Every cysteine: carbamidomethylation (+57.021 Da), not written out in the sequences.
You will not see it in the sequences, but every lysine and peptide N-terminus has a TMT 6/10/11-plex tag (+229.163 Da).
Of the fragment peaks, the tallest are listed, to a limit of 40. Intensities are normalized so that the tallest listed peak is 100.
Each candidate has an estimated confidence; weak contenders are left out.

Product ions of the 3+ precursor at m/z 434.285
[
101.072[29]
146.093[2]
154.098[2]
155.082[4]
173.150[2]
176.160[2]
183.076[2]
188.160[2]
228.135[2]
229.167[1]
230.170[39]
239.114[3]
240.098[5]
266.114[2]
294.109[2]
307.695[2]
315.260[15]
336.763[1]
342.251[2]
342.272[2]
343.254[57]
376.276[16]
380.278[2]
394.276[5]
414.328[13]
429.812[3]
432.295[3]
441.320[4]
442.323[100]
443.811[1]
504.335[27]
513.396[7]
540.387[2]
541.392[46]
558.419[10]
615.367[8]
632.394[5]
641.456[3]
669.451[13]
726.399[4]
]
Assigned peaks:
immonium Q 101.072
VQ internal 228.135
tag ion 230.170
a1+ 315.260
b1+ 343.254
y1+ 376.276
a2+ 414.328
b2+ 442.323
y3+ 504.335
a3+ 513.396
b3+ 541.392
y4-NH3+ 615.367
y4+ 632.394
a4+ 641.456
b4+ 669.451
Candidate: LVVQQAGK
Confidence: 99%
Formula: C53[13C]8H107N13[15N]2O15 | Matched intensity: 84% | Backbone bonds with an ion: 6 of 7 | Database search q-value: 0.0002 | Source protein: Obscurin (Obscn, A2AAJ9) | Protein's organism: Mus musculus | Neutral mass: 1299.833 Da | Order not shown by the fragments: A6-G7

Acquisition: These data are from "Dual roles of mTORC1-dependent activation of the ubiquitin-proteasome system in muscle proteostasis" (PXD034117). Taxon: Mus musculus. Conditions of this sample: material: skeletal muscle. The digest was prepared with trypsin. Note that the instrument was Q Exactive HF.